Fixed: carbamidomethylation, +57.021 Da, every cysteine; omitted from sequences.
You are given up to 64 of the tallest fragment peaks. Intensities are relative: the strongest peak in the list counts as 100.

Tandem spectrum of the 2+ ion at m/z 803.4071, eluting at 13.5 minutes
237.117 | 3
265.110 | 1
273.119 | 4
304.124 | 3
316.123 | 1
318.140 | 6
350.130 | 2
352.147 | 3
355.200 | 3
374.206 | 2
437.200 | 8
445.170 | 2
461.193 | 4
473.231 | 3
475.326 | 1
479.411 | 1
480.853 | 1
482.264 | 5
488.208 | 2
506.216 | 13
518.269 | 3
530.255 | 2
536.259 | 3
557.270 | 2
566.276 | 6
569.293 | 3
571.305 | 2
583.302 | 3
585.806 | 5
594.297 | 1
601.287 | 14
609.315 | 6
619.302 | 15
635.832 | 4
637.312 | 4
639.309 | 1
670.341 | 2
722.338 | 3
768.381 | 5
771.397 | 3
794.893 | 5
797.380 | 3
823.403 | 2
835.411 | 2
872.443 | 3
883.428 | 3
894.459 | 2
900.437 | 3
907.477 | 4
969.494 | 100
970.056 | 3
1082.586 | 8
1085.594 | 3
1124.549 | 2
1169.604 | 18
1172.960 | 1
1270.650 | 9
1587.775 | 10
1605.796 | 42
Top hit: ATYTSLPTTTSPHTK, probability 0.99
Mods: none
Theoretical neutral mass: 1604.8046 Da
Error: -3.1 ppm
Matched intensity: 68%
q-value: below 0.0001
Protein match: EKC/KEOPS complex subunit GON7 (PDIGIT_LOCUS1050, A0A9W4U2X4)
Protein's organism: Periconia digitata
Measured neutral mass: 1604.800 Da
Residues the ladder does not order: A1-Y3, P12-K15
Identified fragments:
b3-H2O+: 318.140
internal YTS: 352.147
b4+: 437.200
y4+: 482.264
b5-H2O+: 506.216
y5+: 569.293
a6+: 609.315
b6-H2O+: 619.302
y12++: 635.832
b6+: 637.312
y6+: 670.341
y7+: 771.397
parent-NH3++: 794.893
b8+: 835.411
y8+: 872.443
y9+: 969.494
y10+: 1082.586
b11+: 1124.549
y11+: 1169.604
y12+: 1270.650
parent+: 1605.796

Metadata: Source species: Periconia digitata. For digestion, trypsin was used. Recorded on timsTOF Pro.